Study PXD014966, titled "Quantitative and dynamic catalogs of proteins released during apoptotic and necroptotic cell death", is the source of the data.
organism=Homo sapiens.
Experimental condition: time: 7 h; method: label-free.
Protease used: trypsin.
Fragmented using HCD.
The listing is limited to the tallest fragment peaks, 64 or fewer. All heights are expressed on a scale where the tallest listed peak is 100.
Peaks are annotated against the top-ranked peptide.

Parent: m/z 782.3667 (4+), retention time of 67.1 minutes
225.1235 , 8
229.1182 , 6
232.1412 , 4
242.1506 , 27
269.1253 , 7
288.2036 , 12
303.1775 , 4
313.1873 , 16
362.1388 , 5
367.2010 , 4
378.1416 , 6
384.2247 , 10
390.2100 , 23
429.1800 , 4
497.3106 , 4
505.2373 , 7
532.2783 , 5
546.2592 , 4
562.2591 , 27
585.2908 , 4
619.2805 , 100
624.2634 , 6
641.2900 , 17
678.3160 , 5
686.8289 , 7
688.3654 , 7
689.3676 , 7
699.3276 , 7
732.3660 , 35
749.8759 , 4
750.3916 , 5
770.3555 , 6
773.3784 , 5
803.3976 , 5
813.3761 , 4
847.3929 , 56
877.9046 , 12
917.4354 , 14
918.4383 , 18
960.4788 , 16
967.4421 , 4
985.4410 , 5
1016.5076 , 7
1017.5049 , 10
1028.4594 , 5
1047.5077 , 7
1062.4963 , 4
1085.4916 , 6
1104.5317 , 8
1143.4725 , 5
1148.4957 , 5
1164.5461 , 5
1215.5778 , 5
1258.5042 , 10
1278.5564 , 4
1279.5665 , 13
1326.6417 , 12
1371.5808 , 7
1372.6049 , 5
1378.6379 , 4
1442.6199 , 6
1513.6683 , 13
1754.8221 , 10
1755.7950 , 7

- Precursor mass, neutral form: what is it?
  3125.438 Da, i.e. (m/z − 1.00728) × 4.

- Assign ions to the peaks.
  y(2) (232.14), y(3) (303.18), y(4) (390.21), y(5) (505.24), y(6) (562.26), y(7) (619.28), y(8) (732.37), y(9) (847.39), y(10) (960.48), y(11) (1047.51), y(12) (1104.53), y(15)^2 (686.83), b(2) (242.15), b(3) (313.19), b(4) (384.22), b(5) (497.31), b(9) (985.44), b(13) (1326.64), b(17)^2 (877.90), y(15)-17^2 (678.32), y(23)-18^2 (1062.50), b(2)-17 (225.12), b(4)-17 (367.20), b(9)-18 (967.44), b(18)-18^2 (917.44), int. LD (229.12), int. PGN (269.13), int. PAME (429.18)

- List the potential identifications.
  {"LQAALDDEEAGGRPAMEPGNGSLDLGGDSAGR": "very strong"}

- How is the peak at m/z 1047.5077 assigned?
  mz=1047.5077; ion=y(11); description=the last 11 residues (SLDLGGDSAGR), charge 1+